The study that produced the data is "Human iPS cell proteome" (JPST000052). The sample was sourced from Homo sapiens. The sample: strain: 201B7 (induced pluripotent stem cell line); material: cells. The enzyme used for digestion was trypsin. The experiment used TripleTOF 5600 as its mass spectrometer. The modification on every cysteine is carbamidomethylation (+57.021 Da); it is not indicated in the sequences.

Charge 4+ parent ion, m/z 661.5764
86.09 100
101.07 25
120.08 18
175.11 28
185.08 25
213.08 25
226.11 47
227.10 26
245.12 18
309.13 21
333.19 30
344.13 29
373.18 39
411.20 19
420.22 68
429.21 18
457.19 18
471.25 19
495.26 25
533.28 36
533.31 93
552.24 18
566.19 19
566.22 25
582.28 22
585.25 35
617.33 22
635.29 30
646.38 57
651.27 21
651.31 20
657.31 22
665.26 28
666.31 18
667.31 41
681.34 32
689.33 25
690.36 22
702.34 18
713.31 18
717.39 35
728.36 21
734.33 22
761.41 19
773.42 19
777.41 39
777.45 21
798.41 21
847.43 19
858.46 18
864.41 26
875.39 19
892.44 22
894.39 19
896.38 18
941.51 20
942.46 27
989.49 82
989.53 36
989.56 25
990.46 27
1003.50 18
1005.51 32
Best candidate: GHNGWVTQIATTPQFPDM(ox)ILSASR - 0.85
Mass error: -5.5 ppm
Share of listed intensity explained: 25%
Bond coverage: 8 of 23
Protein: Small ribosomal subunit protein RACK1 (RACK1, P63244)
Observed mass: 2642.276 Da
Residues the ladder does not order: G1-N3, G4-W5, T7-F15, P16-M18, A22-R24
Interpreted peaks:
* 533.31 = y5
* 420.22 = y4
* 646.38 = y6
* 1005.51 = y9
* 333.19 = y3
* 990.46 = b18-H2O 2+
* 734.33 = b7-H2O
* 657.31 = precursor-NH3 4+
* 309.13 = b3
* 651.31 = b6
* 941.51 = y9-CH4SO
* 245.12 = y2-NH3
* 552.24 = b5